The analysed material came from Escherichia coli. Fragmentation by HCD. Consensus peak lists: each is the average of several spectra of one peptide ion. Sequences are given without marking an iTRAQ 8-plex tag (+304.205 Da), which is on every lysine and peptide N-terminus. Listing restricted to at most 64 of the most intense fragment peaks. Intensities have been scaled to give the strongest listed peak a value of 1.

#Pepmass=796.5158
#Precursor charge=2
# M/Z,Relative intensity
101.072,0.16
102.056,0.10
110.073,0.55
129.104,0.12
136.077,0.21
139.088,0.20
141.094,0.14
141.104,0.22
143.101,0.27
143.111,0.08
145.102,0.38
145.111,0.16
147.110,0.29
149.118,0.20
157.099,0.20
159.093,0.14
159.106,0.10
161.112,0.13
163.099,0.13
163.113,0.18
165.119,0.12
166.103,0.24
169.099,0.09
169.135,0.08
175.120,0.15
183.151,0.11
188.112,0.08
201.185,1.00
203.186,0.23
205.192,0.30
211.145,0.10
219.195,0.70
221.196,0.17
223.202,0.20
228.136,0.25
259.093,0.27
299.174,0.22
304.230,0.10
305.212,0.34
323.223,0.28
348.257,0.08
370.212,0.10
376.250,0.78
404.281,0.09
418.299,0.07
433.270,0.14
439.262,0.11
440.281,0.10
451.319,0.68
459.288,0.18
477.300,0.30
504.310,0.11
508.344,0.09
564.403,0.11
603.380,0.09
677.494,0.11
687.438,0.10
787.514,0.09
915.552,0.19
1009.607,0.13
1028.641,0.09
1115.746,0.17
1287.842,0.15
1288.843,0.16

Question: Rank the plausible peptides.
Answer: ATPLLDLIK [0.99]

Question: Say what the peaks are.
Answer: 451.319: y1, 564.403: y2, 677.494: y3, 1115.746: y7, 376.250: b1, 477.300: b2, 687.438: b4, 915.552: b6, 1028.641: b7, 459.288: b2-H2O, 348.257: a1, 787.514: precursor-H2O^2+, 439.262: int(PLLD), 305.212: tag ion

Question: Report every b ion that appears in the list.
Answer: b1, b2, b4, b6 and b7.

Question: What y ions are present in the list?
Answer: y1, y2, y3 and y7.